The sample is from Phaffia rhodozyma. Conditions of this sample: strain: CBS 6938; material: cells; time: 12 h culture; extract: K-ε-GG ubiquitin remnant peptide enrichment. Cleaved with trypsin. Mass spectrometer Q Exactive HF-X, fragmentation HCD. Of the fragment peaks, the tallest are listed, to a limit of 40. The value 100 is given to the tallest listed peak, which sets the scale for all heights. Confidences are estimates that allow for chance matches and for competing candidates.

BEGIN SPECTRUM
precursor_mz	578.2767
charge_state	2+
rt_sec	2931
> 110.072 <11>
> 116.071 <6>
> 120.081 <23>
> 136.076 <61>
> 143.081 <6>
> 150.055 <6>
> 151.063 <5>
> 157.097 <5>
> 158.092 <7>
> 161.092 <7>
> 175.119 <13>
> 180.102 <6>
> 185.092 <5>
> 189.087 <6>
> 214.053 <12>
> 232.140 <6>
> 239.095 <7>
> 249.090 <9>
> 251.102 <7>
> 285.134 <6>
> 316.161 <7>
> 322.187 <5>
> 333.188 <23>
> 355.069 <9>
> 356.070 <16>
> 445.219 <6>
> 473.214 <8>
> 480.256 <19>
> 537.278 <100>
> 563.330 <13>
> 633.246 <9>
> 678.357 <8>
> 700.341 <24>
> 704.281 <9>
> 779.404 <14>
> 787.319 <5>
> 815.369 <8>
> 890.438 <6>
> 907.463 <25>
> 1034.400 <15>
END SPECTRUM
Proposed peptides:
1. TM(ox)QTDAAVFR (prob. 99%)
Mods: oxidation on M2
Molecular formula: C48H78N14O17S
Calculated mass: 1154.5390 Da
Explained intensity: 24%
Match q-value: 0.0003
Precursor neutral mass: 1154.539 Da
Annotation:
y8	907.46
Imm-F	120.08
y7	779.40
y1	175.12
y5	563.33
b2	249.09
y6	678.36
y1-NH3	158.09
y8-NH3	890.44
y2	322.19
b2-CH4SO	185.09